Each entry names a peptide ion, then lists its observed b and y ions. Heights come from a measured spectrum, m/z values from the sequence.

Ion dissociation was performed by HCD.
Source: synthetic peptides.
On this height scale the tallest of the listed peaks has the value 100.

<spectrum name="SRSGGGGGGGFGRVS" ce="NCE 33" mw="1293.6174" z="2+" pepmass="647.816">
<x>205.118 244.140 331.172 418.241 445.215 502.237 526.249 545.760 559.258 595.295 604.300 616.280 673.301 679.352 730.323 736.374 793.395 850.417 877.391 907.438 934.413 964.460 1051.492</x>
<ab>7 14 4 5 3 5 4 100 4 30 66 5 8 4 15 7 8 13 13 7 9 23 47</ab>
<ion>"y2" "b2" "b3" "y4" "b5" "b6" "y13^2" "b13^2" "b7" "b14^2" "y14^2" "b8" "b9" "y7" "b10" "y8" "y9" "y10" "b11" "y11" "b12" "y12" "y13"</ion>
</spectrum>

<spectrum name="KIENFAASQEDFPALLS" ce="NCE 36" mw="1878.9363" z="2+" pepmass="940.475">
<x>219.134 242.186 332.218 371.229 485.272 495.256 500.308 559.777 617.291 632.340 647.376 690.825 703.377 739.352 774.414 774.870 861.446 989.505 1118.548 1233.575 1380.643</x>
<ab>59 14 16 28 15 5 94 11 43 46 9 24 72 21 100 15 34 28 19 76 51</ab>
<ion>"y2" "b2" "y3" "b3" "b4" "b9^2" "y5" "b10^2" "b11^2" "b5" "y6" "b12^2" "b6" "b13^2" "b7" "b14^2" "b8" "b9" "b10" "b11" "b12"</ion>
</spectrum>

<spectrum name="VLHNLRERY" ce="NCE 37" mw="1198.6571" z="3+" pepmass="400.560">
<x>182.081 213.160 312.167 338.182 350.219 368.709 425.730 467.225 494.260 550.802 623.326 736.410 850.453</x>
<ab>3 3 1 13 1 6 30 8 100 45 2 2 3</ab>
<ion>"y1" "b2" "y4^2" "y2" "b3" "y5^2" "y6^2" "y3" "y7^2" "y8^2" "y4" "y5" "y6"</ion>
</spectrum>

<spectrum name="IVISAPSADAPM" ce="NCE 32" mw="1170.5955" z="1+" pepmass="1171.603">
<x>213.160 247.111 318.148 326.244 413.276 484.313 581.366 688.297 739.435 759.334 854.462 925.499</x>
<ab>53 65 14 11 13 20 4 100 5 15 7 6</ab>
<ion>"b2" "y2" "y3" "b3" "b4" "b5" "b6" "y7" "b8" "y8" "b9" "b10"</ion>
</spectrum>

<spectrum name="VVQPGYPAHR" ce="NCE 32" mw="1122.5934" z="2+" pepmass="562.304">
<x>175.119 199.144 327.203 399.206 463.236 480.268 481.277 643.331 700.353 797.405 925.464</x>
<ab>13 12 7 9 3 26 4 2 11 100 10</ab>
<ion>"y1" "b2" "b3" "y7^2" "y8^2" "y4" "b5" "y5" "y6" "y7" "y8"</ion>
</spectrum>

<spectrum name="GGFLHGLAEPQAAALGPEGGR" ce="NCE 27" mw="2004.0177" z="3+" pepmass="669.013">
<x>175.119 232.140 258.132 262.119 286.643 289.162 343.185 378.704 414.222 418.204 441.727 490.253 512.262 515.257 554.283 562.296 569.283 572.279 589.801 625.320 626.818 660.838 662.336 682.367 685.363 717.380 745.891 753.404 756.400 827.437 882.447 898.474 979.500 1026.533 1107.558 1123.585 1178.595 1249.632 1320.670 1490.775</x>
<ab>2 1 8 1 4 6 5 2 1 1 1 6 3 42 22 16 2 100 49 51 2 36 1 5 41 5 4 8 30 20 33 13 2 2 4 1 3 2 5 1</ab>
<ion>"y1" "y2" "y5^2" "b3" "y6^2" "y3" "y7^2" "y8^2" "y9^2" "y4" "b9^2" "b10^2" "b5" "y5" "b11^2" "y12^2" "b6" "y6" "b12^2" "b13^2" "y13^2" "b14^2" "y14^2" "b7" "y7" "b15^2" "b16^2" "b8" "y8" "y9" "b9" "y10" "b10" "y11" "b11" "y12" "b12" "b13" "b14" "b16"</ion>
</spectrum>

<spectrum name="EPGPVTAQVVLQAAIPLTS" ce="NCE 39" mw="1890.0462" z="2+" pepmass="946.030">
<x>106.050 207.098 227.103 320.182 417.234 480.245 530.318 581.293 652.330 780.389 879.457 978.525 1091.609 1219.668 1290.705 1361.742 1474.826</x>
<ab>2 48 1 12 100 9 6 4 10 32 69 69 22 2 3 3 2</ab>
<ion>"y1" "y2" "b2" "y3" "y4" "b5" "y5" "b6" "b7" "b8" "b9" "b10" "b11" "b12" "b13" "b14" "b15"</ion>
</spectrum>

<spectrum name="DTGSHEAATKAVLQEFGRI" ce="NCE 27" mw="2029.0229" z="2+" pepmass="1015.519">
<x>492.293 498.194 627.237 698.274 749.394 769.311 835.455 862.478 907.481 949.971 958.005 961.547 998.454 1032.584 1160.679 1261.726 1332.763 1403.801</x>
<ab>14 16 43 34 14 31 28 19 24 26 100 19 26 45 18 27 17 20</ab>
<ion>"y4" "b5" "b6" "b7" "y6" "b8" "y15^2" "y7" "y17^2" "b18^2" "y18^2" "y8" "b10" "y9" "y10" "y11" "y12" "y13"</ion>
</spectrum>

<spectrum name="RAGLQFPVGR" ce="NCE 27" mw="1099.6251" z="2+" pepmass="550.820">
<x>175.119 228.146 232.140 337.193 385.719 398.251 428.262 526.310 575.330 673.378 703.389 869.499 873.494 926.521 944.531</x>
<ab>64 9 10 10 12 7 23 31 11 100 11 49 18 58 85</ab>
<ion>"y1" "b2" "y2" "b6^2" "b7^2" "b4" "y4" "b5" "y5" "b6" "y6" "b8" "y8" "b9" "y9"</ion>
</spectrum>

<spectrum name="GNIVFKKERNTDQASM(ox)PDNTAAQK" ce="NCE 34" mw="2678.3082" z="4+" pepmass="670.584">
<x>147.113 172.072 275.171 285.156 346.208 384.224 417.246 422.712 468.253 496.229 510.939 518.293 531.293 534.618 563.629 593.838 632.336 701.875 747.363 765.905 766.038 801.423 844.416 844.939 918.457 991.451 1402.744</x>
<ab>14 51 9 52 17 16 17 40 6 3 4 13 4 1 3 1 30 29 16 26 1 29 100 22 7 2 1</ab>
<ion>"y1" "b2" "y2" "b3" "y3" "b4" "y4" "y8^2" "b12^3" "y9^2" "b13^3" "y5" "b5" "b14^3" "b15^3" "b10^2" "y6" "b12^2" "y7" "b13^2" "y20^3" "b14^2" "y8" "b15^2" "b16^2" "y9" "b12"</ion>
</spectrum>